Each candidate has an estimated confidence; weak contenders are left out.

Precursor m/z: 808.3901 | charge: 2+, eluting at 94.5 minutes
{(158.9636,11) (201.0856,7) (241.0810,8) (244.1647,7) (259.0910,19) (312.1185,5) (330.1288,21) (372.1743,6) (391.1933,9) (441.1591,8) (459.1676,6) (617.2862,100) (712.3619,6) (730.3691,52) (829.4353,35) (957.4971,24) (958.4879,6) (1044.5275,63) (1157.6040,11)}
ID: EAEELSQVLPESER [99%]
Modified residues: none; Explained intensity: 94%; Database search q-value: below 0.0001; Organism: Saccharomyces cerevisiae; Order not shown by the fragments: E1-A2, P10-E11, S12-R14
Identified fragments:
617.2862 y5
1044.5275 y9
730.3691 y6
829.4353 y7
957.4971 y8
330.1288 b3
259.0910 int EE
1157.6040 y10
391.1933 y3
441.1591 b4-H2O
241.0810 int EE-H2O
201.0856 b2
712.3619 y6-H2O
372.1743 int EEL
459.1676 b4
312.1185 b3-H2O

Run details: Biological source: Saccharomyces cerevisiae. The sample: material: whole cell lysate, affinity pulldown eluate; medium: YPD; time: mid-exponential phase. The peptides result from digestion with trypsin. Acquisition instrument: Q Exactive.